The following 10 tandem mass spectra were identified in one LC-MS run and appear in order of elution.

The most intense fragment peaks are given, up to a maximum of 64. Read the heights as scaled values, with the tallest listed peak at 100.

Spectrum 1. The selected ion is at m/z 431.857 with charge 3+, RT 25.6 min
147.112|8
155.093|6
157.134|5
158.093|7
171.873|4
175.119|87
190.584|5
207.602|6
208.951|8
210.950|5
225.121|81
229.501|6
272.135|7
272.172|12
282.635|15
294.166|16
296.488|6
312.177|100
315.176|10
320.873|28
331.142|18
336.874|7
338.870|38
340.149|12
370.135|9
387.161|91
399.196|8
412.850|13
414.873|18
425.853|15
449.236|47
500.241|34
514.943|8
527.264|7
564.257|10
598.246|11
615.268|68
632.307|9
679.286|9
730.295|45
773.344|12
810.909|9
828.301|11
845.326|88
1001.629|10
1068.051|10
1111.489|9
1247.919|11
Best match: RDDLDDDHHR
Estimated confidence: 99%
Peak annotations: y1-NH3 at 158.093, y1 at 175.119, y3²⁺ at 225.121, b2 at 272.135, y4²⁺ at 282.635, y2-H2O at 294.166, y2 at 312.177, y5-H2O²⁺ at 331.142, y5²⁺ at 340.149, b3-NH3 at 370.135, b3 at 387.161, p-H2O³⁺ at 425.853, y3 at 449.236, b4 at 500.241, y4 at 564.257, b5-NH3 at 598.246, b5 at 615.268, y5 at 679.286, b6 at 730.295, b7-NH3 at 828.301, b7 at 845.326

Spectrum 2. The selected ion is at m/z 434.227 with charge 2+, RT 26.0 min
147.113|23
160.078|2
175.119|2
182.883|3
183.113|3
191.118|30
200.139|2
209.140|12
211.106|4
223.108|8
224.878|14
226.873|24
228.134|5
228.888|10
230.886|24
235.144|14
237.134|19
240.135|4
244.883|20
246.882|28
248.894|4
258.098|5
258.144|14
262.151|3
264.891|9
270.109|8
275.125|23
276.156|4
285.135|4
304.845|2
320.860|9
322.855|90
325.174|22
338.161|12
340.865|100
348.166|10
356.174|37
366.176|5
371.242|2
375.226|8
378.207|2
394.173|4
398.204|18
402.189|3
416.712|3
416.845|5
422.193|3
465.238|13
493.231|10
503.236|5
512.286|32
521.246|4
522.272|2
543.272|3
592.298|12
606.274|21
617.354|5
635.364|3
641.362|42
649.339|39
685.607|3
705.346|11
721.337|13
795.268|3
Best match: AFHHVEK
Estimated confidence: 98%
Peak annotations: y1 at 147.113, a2 at 191.118, y2-H2O at 258.144, y2 at 276.156, y5²⁺ at 325.174, b3-H2O at 338.161, HVE-H2O internal at 348.166, b3 at 356.174, HVE internal at 366.176, y3 at 375.226, FHH internal at 422.193, a4 at 465.238, b4 at 493.231, HHVE internal at 503.236, y4 at 512.286, b5 at 592.298, y5 at 649.339, b6 at 721.337

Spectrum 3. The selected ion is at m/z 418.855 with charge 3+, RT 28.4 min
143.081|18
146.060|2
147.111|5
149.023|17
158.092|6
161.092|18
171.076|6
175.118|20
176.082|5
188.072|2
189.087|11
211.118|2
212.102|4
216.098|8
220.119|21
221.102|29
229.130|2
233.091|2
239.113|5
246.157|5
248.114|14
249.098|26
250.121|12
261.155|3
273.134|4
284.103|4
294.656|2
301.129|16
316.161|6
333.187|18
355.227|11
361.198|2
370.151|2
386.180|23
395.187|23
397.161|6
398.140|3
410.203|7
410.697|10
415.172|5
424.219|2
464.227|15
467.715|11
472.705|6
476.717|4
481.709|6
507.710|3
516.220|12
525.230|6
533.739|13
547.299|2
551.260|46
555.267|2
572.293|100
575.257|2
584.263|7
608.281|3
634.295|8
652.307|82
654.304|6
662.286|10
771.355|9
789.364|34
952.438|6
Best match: STNYHTSMSAR
Estimated confidence: 99%
Peak annotations: y1-NH3 at 158.092, a2 at 161.092, b2-H2O at 171.076, y1 at 175.118, b2 at 189.087, HT-CO internal at 211.118, TN internal at 216.098, HT-H2O internal at 221.102, y2-NH3 at 229.130, HT internal at 239.113, y2 at 246.157, YH-CO internal at 273.134, YH internal at 301.129, y3-NH3 at 316.161, y3 at 333.187, y7-H2O²⁺ at 386.180, y7²⁺ at 395.187, NYH internal at 415.172, y4 at 464.227, y8-H2O²⁺ at 467.715, y8²⁺ at 476.717, TNYH internal at 516.220, y9-NH3²⁺ at 525.230, y9²⁺ at 533.739, y5 at 551.260, y10-H2O²⁺ at 575.257, y10²⁺ at 584.263, y6-H2O at 634.295, y6 at 652.307, y7-H2O at 771.355, y7 at 789.364, y8 at 952.438

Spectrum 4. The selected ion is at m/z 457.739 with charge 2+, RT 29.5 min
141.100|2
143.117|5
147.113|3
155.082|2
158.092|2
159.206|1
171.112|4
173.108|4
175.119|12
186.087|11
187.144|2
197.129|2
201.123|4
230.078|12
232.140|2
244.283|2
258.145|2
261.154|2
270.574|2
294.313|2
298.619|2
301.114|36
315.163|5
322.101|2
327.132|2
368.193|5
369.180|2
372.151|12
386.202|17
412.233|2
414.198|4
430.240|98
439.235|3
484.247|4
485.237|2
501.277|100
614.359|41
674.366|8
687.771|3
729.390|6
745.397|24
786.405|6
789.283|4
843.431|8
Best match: AGGDIAPTGR
Estimated confidence: 99%
Peak annotations: a3 at 158.092, y1 at 175.119, b3 at 186.087, GGD internal at 230.078, y2 at 232.140, b4 at 301.114, a5 at 386.202, y4-H2O at 412.233, b5 at 414.198, y4 at 430.240, y5-NH3 at 484.247, b6 at 485.237, y5 at 501.277, y6 at 614.359, y7 at 729.390, y8 at 786.405, y9 at 843.431

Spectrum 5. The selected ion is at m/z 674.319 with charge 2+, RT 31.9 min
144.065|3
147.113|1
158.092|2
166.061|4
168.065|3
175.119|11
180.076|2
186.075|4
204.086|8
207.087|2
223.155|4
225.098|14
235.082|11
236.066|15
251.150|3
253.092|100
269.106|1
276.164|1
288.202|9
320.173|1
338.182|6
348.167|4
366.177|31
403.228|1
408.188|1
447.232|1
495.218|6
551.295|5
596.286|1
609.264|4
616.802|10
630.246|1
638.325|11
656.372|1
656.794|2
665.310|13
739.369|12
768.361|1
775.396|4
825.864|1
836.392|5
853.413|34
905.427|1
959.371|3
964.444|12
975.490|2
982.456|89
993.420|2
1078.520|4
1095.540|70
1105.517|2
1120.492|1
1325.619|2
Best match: DHIENTSGFATR
Estimated confidence: 99%
Peak annotations: y1-NH3 at 158.092, y1 at 175.119, HI-CO internal at 223.155, a2 at 225.098, b2-H2O at 235.082, HI internal at 251.150, b2 at 253.092, y2 at 276.164, a3 at 338.182, b3-H2O at 348.167, b3 at 366.177, b4 at 495.218, y5 at 551.295, b5 at 609.264, y11²⁺ at 616.802, y6 at 638.325, p-H2O²⁺ at 665.310, y7 at 739.369, y8-NH3 at 836.392, y8 at 853.413, y9-H2O at 964.444, y9 at 982.456, y10-NH3 at 1078.520, y10 at 1095.540

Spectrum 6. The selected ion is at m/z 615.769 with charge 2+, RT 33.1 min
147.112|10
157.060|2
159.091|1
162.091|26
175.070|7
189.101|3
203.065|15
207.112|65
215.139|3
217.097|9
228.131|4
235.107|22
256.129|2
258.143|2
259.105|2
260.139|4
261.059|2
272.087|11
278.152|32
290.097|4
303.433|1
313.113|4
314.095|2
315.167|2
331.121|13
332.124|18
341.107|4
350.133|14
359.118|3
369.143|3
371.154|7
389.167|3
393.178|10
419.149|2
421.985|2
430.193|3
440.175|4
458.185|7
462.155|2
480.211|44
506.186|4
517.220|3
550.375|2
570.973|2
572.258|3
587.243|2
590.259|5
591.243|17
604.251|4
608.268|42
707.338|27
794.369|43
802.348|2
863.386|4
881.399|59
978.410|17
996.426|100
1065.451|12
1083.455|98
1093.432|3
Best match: FSDSSVQSDMK
Estimated confidence: 99%
Peak annotations: y1 at 147.112, SS-H2O internal at 157.060, SS internal at 175.070, SD internal at 203.065, a2 at 207.112, b2-H2O at 217.097, b2 at 235.107, SDS-H2O internal at 272.087, y2 at 278.152, SDS internal at 290.097, QSD-H2O internal at 313.113, SVQ internal at 315.167, QSD internal at 331.121, b3-H2O at 332.124, b3 at 350.133, DSSV internal at 389.167, y3 at 393.178, VQSD internal at 430.193, y4 at 480.211, b5-H2O at 506.186, y5-H2O at 590.259, y5-NH3 at 591.243, y5 at 608.268, y6 at 707.338, y7 at 794.369, y8-H2O at 863.386, y8 at 881.399, y9-H2O at 978.410, y9 at 996.426, y10-H2O at 1065.451, y10 at 1083.455

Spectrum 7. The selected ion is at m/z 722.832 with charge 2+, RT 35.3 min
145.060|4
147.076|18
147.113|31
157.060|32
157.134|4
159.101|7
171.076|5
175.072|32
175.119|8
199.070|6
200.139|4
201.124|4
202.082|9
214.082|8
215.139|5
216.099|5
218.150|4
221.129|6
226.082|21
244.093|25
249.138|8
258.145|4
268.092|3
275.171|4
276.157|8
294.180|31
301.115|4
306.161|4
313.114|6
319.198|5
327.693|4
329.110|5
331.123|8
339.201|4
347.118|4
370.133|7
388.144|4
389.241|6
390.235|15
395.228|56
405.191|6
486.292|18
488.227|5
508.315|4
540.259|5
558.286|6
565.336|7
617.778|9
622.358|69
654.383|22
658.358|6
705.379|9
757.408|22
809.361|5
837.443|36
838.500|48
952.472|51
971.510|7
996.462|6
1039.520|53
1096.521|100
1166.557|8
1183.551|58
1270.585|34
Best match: SSSSGSDNTGGITFK
Estimated confidence: 99%
Peak annotations: SG internal at 145.060, a2 at 147.076, y1 at 147.113, b2-H2O at 157.060, b2 at 175.072, IT internal at 215.139, NT internal at 216.099, b3-H2O at 244.093, y2 at 294.180, b4-H2O at 331.123, SGSD internal at 347.118, b5-H2O at 388.144, y3 at 395.228, y4 at 508.315, y11-NH3²⁺ at 540.259, y5 at 565.336, y6 at 622.358, y7-H2O at 705.379, y8 at 837.443, y9 at 952.472, y10 at 1039.520, y11 at 1096.521, y12 at 1183.551, y13 at 1270.585

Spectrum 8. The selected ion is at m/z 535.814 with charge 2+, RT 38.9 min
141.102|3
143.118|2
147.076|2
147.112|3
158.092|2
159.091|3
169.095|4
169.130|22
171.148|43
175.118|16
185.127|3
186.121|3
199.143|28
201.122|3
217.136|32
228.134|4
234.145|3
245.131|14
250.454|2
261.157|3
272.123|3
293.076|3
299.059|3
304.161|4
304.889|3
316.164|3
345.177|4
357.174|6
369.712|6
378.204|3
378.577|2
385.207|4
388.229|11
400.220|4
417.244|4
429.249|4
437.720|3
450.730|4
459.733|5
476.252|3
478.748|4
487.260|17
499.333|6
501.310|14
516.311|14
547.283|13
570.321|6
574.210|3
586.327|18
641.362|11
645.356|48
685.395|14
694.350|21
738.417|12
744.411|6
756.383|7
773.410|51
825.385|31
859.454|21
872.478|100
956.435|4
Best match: VVVQEVLER
Estimated confidence: 99%
Peak annotations: y1-NH3 at 158.092, a2 at 171.148, y1 at 175.118, b2 at 199.143, VQ internal at 228.134, y2 at 304.161, VQE internal at 357.174, y6-H2O²⁺ at 378.204, y3-NH3 at 400.220, y3 at 417.244, y4 at 516.311, y5 at 645.356, y6-NH3 at 756.383, y6 at 773.410, y7 at 872.478

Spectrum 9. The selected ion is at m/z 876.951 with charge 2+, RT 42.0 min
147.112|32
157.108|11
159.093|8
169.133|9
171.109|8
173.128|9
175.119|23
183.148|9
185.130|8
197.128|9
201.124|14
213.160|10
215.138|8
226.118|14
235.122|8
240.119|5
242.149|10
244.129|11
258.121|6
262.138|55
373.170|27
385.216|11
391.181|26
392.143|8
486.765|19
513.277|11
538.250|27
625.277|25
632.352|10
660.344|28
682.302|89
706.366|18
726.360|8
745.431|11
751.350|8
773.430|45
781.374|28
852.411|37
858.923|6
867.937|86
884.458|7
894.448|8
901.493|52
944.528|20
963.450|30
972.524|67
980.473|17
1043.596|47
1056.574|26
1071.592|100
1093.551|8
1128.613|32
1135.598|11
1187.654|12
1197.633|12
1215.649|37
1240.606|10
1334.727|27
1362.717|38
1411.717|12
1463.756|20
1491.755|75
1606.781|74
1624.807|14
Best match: RVEQFIQAVGSFEDK
Estimated confidence: 99%
Peak annotations: y1 at 147.112, IQ internal at 242.149, y2-H2O at 244.129, y2 at 262.138, y3-H2O at 373.170, b3 at 385.216, y3 at 391.181, FED internal at 392.143, b8²⁺ at 486.765, b4 at 513.277, y4 at 538.250, y5 at 625.277, a5 at 632.352, b5 at 660.344, y6 at 682.302, a6 at 745.431, b6 at 773.430, y7 at 781.374, y8 at 852.411, p-H2O²⁺ at 867.937, b7-NH3 at 884.458, b7 at 901.493, a8 at 944.528, b8 at 972.524, y9 at 980.473, a9 at 1043.596, b9 at 1071.592, y10 at 1093.551, b10 at 1128.613, a11 at 1187.654, b11-H2O at 1197.633, b11 at 1215.649, b12 at 1362.717, a13 at 1463.756, b13 at 1491.755, b14 at 1606.781

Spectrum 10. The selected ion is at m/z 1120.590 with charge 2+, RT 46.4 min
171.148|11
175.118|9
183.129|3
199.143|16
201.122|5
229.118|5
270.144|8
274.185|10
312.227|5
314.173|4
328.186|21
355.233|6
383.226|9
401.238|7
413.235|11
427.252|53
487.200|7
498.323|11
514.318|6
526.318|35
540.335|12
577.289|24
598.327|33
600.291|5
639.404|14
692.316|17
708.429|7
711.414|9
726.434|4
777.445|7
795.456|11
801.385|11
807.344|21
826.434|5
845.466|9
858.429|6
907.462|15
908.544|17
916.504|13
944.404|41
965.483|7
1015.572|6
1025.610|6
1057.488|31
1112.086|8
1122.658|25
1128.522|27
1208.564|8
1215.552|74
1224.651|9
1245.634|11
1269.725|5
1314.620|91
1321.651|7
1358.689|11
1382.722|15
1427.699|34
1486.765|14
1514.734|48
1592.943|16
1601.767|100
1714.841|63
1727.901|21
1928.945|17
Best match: VVIDVLSSIVSALHDDSSEVR
Estimated confidence: 99%
Peak annotations: a2 at 171.148, y1 at 175.118, b2 at 199.143, LS internal at 201.122, ID internal at 229.118, y2 at 274.185, b3 at 312.227, VID internal at 328.186, LSSI internal at 401.238, b4 at 427.252, a5 at 498.323, b5 at 526.318, y5 at 577.289, b6 at 639.404, y6 at 692.316, b7-H2O at 708.429, b7 at 726.434, b8-H2O at 795.456, y15²⁺ at 801.385, y7 at 807.344, y17²⁺ at 907.462, b9-H2O at 908.544, y8 at 944.404, b10 at 1025.610, y9 at 1057.488, y10 at 1128.522, y11 at 1215.552, y12 at 1314.620, y13 at 1427.699, y14 at 1514.734, y15 at 1601.767, y16 at 1714.841, y18 at 1928.945

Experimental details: The sample was prepared from Arabidopsis thaliana. Proteins were digested with trypsin.